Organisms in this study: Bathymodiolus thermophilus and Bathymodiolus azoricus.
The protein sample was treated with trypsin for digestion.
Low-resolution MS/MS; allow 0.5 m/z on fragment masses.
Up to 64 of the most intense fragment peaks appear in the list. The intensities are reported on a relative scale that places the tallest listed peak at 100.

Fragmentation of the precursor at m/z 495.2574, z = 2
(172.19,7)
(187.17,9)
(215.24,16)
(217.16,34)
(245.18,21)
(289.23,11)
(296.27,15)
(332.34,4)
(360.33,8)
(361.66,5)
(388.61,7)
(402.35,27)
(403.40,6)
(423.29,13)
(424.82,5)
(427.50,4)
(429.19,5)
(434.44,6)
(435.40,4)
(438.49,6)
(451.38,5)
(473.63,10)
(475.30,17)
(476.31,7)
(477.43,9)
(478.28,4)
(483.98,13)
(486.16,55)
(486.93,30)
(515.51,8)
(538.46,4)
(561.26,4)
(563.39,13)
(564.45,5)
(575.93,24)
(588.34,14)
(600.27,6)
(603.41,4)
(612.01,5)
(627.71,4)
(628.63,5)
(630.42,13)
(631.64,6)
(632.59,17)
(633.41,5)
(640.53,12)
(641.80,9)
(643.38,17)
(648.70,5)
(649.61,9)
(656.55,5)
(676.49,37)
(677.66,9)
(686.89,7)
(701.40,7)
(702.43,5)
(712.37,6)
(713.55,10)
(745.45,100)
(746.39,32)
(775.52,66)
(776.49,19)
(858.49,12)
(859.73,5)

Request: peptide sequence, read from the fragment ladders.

Precursor record: m/z 495.2574 | charge 2+ | neutral mass 988.500 Da.

In the y series, reading runs from the C-terminus and begins at water plus a proton (19.018):
y2 289.23: +270.21 = a gap that may be N + R (this step gives no order)
y3 402.35: +113.12 = L/I
y4 515.51: +113.16 = L/I
y5 630.42: +114.91 = D
y6 745.45: +115.03 = D
y7 858.49: +113.04 = L/I
Remaining mass between the last y ion and MH+: 131.02 = M

Start at 1.007 (a proton) and follow the b series from the N-terminus:
b2 245.18: +244.17 = a gap that may be D + E, or F + P, or L/I + M, or M(+15.99) + P (this step gives no order)
b3 360.33: +115.15 = D
b4 475.30: +114.97 = D
b5 588.34: +113.04 = L/I
b6 701.40: +113.06 = L/I
Last b ion to MH+ minus water: 270.10 = a gap that may be N + R (this step gives no order)

Reading, N- to C-terminus: MLDDLL[gap 270.21] (unresolved stretches are given as masses). I and L are not distinguished.

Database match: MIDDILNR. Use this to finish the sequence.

The gap of 270.21 is NR, calculated 270.144.
Whole peptide: calculated 988.501 Da, measured 988.500.

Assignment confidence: 99%
Labelled peaks: {"a2": 217.16, "b2": 245.18, "y2": 289.23, "a3": 332.34, "b3": 360.33, "y3": 402.35, "y3 iso1": 403.40, "b4": 475.30, "b4 iso1": 476.31, "prec-H2O^2": 486.16, "y4": 515.51, "b5": 588.34, "y5": 630.42, "b6": 701.40, "y6": 745.45, "y6 iso1": 746.39, "y7": 858.49}